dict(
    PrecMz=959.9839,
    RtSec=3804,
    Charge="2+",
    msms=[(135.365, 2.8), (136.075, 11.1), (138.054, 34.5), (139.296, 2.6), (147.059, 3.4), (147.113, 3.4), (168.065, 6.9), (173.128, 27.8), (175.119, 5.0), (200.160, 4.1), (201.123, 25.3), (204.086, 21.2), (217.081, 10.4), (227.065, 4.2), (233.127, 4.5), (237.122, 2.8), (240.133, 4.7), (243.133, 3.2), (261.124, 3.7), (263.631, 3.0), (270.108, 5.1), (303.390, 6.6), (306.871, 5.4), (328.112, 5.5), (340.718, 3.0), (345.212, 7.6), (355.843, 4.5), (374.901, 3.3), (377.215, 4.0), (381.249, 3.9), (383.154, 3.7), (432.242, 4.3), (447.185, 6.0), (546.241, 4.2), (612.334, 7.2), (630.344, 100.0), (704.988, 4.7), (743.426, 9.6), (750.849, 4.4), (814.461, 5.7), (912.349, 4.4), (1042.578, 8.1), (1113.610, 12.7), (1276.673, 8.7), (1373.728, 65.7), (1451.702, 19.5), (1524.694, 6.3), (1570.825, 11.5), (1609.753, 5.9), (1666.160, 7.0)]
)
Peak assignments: 147.11 y1; 345.21 y3; 432.24 y4; 630.34 y6; 743.43 y7; 814.46 y8; 1042.58 y10; 1113.61 y11; 1276.67 y12; 1373.73 y13; 201.12 b2; 546.24 b5; 612.33 y6-H2O; 173.13 a2; 217.08 int(DT); 233.13 int(PY-CO); 243.13 int(LE); 261.12 int(PY); 447.19 int(PYAD); 136.08 immonium Y
Peptide: SLEDTPYADLALPTSPTK (very high, 99%)
Modified residues: none | Calculated monoisotopic mass: 1917.9571 Da | Intensity explained: 62% | Cleavages seen: 11 of 17 | Protein's organism: Schistosoma mansoni | Order not fixed by the main ion series: S1-L2, E3-T5, D9-L10, P13-T14, P16-T17

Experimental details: The sample material stems from Schistosoma mansoni. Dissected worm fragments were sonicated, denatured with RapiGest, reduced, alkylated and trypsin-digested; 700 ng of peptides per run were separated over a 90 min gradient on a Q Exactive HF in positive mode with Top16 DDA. The sample: material: esophageal fragment of adult worm; time: adult, 45 days after mouse infection. The peptides come from proteins digested with trypsin. The measurements were made on Q Exactive HF.